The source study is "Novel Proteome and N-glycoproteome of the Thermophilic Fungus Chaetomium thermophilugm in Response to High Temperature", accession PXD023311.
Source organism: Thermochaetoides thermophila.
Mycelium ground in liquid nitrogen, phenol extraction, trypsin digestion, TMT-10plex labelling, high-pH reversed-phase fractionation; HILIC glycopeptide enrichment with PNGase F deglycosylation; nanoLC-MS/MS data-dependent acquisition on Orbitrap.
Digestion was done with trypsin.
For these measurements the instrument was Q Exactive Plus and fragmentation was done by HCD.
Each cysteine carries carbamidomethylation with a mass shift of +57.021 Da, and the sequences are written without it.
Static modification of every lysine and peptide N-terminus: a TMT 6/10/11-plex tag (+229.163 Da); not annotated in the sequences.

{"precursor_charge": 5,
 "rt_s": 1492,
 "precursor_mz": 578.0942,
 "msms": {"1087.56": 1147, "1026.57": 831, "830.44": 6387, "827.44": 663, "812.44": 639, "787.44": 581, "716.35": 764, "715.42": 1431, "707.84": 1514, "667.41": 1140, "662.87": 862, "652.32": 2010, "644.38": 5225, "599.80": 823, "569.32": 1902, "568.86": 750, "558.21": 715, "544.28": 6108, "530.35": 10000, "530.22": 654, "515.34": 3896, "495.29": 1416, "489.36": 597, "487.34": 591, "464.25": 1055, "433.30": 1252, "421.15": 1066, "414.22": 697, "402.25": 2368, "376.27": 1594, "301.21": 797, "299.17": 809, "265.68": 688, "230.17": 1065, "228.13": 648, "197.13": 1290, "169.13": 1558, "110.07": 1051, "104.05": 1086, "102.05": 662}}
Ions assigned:
376.27: y_1 +K
433.30: y_2 +G
530.35: y_3 +P
265.68: y_3^2
667.41: y_4 +H
827.44: y_5 +C
414.22: y_5^2
1087.56: y_7 +PY
544.28: y_7^2
652.32: y_9^2 +SE
716.35: y_10^2 +Q
301.21: b_1 +A
402.25: b_2 +T
515.34: b_3 +I
644.38: b_4 +E
715.42: b_5 +A
830.44: b_6 +D
1026.57: b_8 +PV
599.80: y_8-H2O^2
707.84: y_10-NH3^2
812.44: b_6-H2O
487.34: a_3
169.13: int PV-CO
197.13: int PV
228.13: int LN
299.17: int LNA
421.15: int PYC
495.29: int PVLNA
558.21: int PYCH
102.05: imm E
104.05: imm M
110.07: imm H
230.17: whole tag
Best match: ATIEADPVLNAMQSEPYCHPGK
Assignment confidence: firm
Alternative assignments: none found
Mass error: -3.8 ppm
Explained intensity: 91%
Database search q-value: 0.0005
Protein match: Uncharacterized protein (CTHT_0003710, G0RZP6)
Organism: Chaetomium thermophilum
Observed mass: 2885.435 Da
Order not shown by the fragments: P7-V8, L9-M12, S14-E15, P16-Y17